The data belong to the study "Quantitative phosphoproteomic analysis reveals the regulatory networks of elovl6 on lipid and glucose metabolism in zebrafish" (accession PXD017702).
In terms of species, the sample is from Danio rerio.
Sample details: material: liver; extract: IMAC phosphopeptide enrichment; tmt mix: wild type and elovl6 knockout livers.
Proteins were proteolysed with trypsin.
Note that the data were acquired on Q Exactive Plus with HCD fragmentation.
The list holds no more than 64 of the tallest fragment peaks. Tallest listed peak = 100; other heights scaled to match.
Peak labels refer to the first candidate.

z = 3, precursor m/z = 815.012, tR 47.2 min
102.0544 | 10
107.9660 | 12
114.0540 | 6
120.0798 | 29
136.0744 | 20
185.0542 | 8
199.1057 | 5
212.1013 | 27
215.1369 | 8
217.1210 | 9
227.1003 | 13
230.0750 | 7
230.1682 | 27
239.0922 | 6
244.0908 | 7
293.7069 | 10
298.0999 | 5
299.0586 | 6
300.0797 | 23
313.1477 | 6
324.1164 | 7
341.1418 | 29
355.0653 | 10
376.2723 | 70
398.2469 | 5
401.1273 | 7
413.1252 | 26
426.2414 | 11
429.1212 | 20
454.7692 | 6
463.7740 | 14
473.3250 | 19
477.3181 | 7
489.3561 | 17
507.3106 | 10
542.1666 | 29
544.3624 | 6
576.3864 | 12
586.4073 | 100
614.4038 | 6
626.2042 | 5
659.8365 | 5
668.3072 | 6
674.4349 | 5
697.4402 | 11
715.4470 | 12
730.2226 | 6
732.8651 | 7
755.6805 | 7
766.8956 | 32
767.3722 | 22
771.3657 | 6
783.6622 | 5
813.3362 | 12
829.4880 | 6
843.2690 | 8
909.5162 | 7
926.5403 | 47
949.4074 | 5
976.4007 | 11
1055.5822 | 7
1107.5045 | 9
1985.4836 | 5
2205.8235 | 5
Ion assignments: y1 +K(tmt) = 376.2723; y2 +I = 489.3561; y3 +P = 586.4073; y3++ = 293.7069; y4 +E = 715.4470; y5 +N = 829.4880; y6 +P = 926.5403; y6++ = 463.7740; y7 +E = 1055.5822; b1 +(ac)-A = 114.0540; y4-H2O = 697.4402; y6-NH3 = 909.5162; y6-H2O++ = 454.7692; b3-H3PO4 = 298.0999; b4-H3PO4 = 413.1252; b5-H3PO4 = 542.1666; b7-H3PO4 = 843.2690; internal EP-CO = 199.1057; internal PN = 212.1013; internal EP = 227.1003; internal DN = 230.0750; internal NE = 244.0908; internal EPN = 341.1418; immonium E = 102.0544; immonium F = 120.0798; whole tag = 230.1682
Sequences that fit:
1. (ac)-ADS(ph)DEWDADNFEPNEPIK(tmt) [99%]
Modified residues: acetylation on the N-terminus, phosphorylation on S3 and a TMT 6/10/11-plex tag on K18 | Molecular formula: C100[13C]4H149N23[15N]O42P | Calculated monoisotopic mass: 2442.0103 Da | Cleavages seen: 8 of 17 | Stretches of unproven order: D2-F11